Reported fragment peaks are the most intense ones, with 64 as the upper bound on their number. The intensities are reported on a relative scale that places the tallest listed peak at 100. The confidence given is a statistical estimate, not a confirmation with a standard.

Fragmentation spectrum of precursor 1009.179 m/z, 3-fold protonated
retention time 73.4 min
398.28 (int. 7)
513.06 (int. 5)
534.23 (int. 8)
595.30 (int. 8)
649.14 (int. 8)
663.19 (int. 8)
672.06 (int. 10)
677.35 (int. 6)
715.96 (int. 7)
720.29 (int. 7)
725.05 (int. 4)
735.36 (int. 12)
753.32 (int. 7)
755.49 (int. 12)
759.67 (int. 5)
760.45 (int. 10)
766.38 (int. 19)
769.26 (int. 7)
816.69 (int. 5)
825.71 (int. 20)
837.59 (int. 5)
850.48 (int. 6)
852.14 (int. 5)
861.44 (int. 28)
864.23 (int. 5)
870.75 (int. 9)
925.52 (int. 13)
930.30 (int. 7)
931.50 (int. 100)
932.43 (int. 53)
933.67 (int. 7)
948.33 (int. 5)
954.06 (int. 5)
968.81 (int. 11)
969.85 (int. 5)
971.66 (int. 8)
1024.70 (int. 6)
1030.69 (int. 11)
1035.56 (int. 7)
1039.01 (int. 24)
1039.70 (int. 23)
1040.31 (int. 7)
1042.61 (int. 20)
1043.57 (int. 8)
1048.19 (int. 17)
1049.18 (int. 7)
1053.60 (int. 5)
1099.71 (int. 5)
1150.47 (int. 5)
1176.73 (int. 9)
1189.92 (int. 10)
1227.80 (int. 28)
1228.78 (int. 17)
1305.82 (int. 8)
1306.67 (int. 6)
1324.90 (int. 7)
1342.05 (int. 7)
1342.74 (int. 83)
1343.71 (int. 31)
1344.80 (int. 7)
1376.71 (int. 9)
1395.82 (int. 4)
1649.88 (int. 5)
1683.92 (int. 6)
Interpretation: [+229.1629]-VLELADTAGQDPPLAESSAPGQDPSLAF
Conf.: 90%
Elemental formula: C130[13C]4H210N31[15N]O47
Explained intensity: 67%
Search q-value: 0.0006
Residues the ladder does not order: V1-A5, P12-L14, S18-A19, P20-D23, P24-F28
Labelled peaks: 534.23 = y5 | 931.50 = y9 | 1176.73 = y12 | 1376.71 = y14 | 1683.92 = y17 | 755.49 = b5 | 870.75 = b6 | 971.66 = b7 | 1042.61 = b8 | 1099.71 = b9 | 1227.80 = b10 | 1342.74 = b11 | 672.06 = b11++ | 1649.88 = b14 | 825.71 = b14++ | 861.44 = b15++ | 925.52 = b16++ | 968.81 = b17++ | 1048.19 = b19++ | 760.45 = y7-NH3 | 1024.70 = b8-H2O | 852.14 = b15-H2O++ | 1039.01 = b19-H2O++ | 932.43 = y9 M+1 | 1043.57 = b8 M+1 | 1228.78 = b10 M+1 | 1343.71 = b11 M+1

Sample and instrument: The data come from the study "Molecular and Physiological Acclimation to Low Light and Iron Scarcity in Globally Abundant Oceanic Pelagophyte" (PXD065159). Species of origin: Pelagomonas calceolata. Proteins were digested with trypsin. Tandem mass spectra were obtained on LTQ Orbitrap Velos by means of CID fragmentation. Fragments were measured at unit resolution, so match them within 0.5 m/z.